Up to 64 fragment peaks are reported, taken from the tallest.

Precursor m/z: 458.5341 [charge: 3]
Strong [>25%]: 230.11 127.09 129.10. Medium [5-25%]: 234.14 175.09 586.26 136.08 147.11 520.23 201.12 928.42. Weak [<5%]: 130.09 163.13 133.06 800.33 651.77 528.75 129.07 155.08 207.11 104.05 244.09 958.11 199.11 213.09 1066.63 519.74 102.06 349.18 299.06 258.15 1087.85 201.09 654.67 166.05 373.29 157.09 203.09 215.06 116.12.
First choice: AMDQKC[Carbamidomethyl]QYDSK (prob. 99%)
Mods: carbamidomethylation on C6
Chemical formula: C55H88N16O21S2
Monoisotopic mass: 1372.5751 Da
Matched intensity: 46%
Protein: Cathepsin S (CTSS, P25774)
Residues: 208-218
Taxon: Homo sapiens
Residues whose order the peaks leave open: C6-Y8
Peak annotations: y1 = 147.11; y2 = 234.14; y3 = 349.18; y3++ = 175.09; y6 = 800.33; y7 = 928.42; y8++ = 528.75; y9++ = 586.26; y10++ = 651.77; b2 = 203.09; y1-H2O = 129.10; y1-NH3 = 130.09; y8-H2O++ = 519.74; y8-NH3++ = 520.23; immonium M = 104.05; immonium Y = 136.08

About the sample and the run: Organism: Homo sapiens. Conditions of this sample: material: colorectal tissue, microdissected cells (FFPE); clinical group: adenoma. For digestion, trypsin was used. Which fragmentation method? HCD.